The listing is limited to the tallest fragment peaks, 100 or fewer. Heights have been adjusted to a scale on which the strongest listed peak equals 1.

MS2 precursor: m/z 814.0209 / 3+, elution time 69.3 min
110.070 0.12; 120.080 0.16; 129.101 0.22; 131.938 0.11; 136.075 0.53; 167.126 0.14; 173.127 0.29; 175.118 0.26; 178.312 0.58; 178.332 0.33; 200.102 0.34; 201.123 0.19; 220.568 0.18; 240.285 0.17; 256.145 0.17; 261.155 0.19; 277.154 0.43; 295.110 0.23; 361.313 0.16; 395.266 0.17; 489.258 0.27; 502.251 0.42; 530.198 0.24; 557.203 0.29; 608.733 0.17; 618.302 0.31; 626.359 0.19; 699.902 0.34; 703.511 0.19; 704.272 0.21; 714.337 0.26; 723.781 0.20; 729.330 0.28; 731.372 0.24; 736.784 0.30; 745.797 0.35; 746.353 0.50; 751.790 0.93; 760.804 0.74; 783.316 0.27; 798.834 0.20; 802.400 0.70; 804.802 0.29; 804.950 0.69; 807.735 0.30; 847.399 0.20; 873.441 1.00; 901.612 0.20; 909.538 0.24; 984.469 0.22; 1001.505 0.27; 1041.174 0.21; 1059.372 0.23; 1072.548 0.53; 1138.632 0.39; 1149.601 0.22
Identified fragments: 120.080: Imm-F | 129.101: y_1-H2O | 136.075: Imm-Y | 261.155: y_2 | 295.110: b_2 | 557.203: b_4 | 704.272: b_5 | 714.337: y_6-NH3 | 731.372: y_6 | 802.400: y_7 | 873.441: y_8 | 984.469: y_9-NH3 | 1001.505: y_9 | 1059.372: b_9-H2O | 1072.548: y_10
Top candidate: M(ox)FDFFGNDSYQAQAAQDVQNK, very likely
PTMs: oxidation on M1
Calculated monoisotopic mass: 2439.0437 Da
Error: -1.2 ppm
Observed mass: 2439.041 Da
Residues the ladder does not order: M1-F2, D3-F4, G6-Q11, Q16-Q19, N20-K21

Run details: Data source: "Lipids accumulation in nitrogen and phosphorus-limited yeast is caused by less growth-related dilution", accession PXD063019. The study covers Yarrowia lipolytica and Rhodotorula toruloides. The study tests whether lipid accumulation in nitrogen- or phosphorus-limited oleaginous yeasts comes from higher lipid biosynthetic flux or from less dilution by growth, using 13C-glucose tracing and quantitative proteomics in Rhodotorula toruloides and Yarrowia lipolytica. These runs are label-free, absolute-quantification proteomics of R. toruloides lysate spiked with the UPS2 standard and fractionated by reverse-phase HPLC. Recorded for this sample: strain: IFO0880; material: cells; method: label-free data-dependent acquisition, Orbitrap Fusion Lumos. Proteolysis: trypsin. Fragmentation = HCD.